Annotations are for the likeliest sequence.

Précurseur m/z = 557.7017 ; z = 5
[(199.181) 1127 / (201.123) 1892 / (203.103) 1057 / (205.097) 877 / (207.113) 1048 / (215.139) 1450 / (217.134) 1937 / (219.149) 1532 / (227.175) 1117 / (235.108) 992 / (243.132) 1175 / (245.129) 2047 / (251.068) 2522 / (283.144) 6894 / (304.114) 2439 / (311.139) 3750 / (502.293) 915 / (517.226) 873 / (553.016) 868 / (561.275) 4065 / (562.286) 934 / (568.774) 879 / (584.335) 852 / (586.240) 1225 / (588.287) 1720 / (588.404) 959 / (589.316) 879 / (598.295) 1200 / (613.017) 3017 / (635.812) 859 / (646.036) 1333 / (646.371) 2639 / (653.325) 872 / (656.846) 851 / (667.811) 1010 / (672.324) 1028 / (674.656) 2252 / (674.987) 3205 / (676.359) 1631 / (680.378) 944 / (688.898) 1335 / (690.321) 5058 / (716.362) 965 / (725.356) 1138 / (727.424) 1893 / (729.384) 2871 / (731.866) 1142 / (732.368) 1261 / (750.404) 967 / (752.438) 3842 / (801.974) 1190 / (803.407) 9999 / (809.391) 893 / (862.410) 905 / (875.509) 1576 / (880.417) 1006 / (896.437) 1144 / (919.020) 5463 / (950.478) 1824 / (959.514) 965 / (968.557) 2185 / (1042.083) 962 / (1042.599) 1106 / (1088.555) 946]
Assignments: 588.404 [y5], 752.438 [y13^2], 801.974 [y14^2], 875.509 [y15^2], 919.020 [y16^2], 613.017 [y16^3], 968.557 [y17^2], 646.036 [y17^3], 1042.083 [y18^2], 727.424 [y19^3], 201.123 [b2], 517.226 [b5], 586.240 [b6-H2O], 304.114 [internal TSD], 646.371 [y17^3 13C]
Leading candidate: VTSDNSPFVSFVPREPGEHLISIKK isolated at M+1
Est. probability: 90%
Lower-ranked matches: none in contention
PTMs: none
Matched intensity: 27%
Bond coverage: 10 of 24
Observed mass: 2783.472 Da (M+1 peak)
Stretches of unproven order: V1-T2, S3-N5, P13-L20, I21-K25

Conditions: Sample origin: Pocillopora acuta. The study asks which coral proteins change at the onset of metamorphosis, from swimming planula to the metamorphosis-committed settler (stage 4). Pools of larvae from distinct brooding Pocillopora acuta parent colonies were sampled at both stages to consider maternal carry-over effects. Sample conditions: material: whole larvae (pool of 10); time: planula larva. The digest was prepared with trypsin. For these measurements the instrument was Q Exactive HF and fragmentation was done by HCD.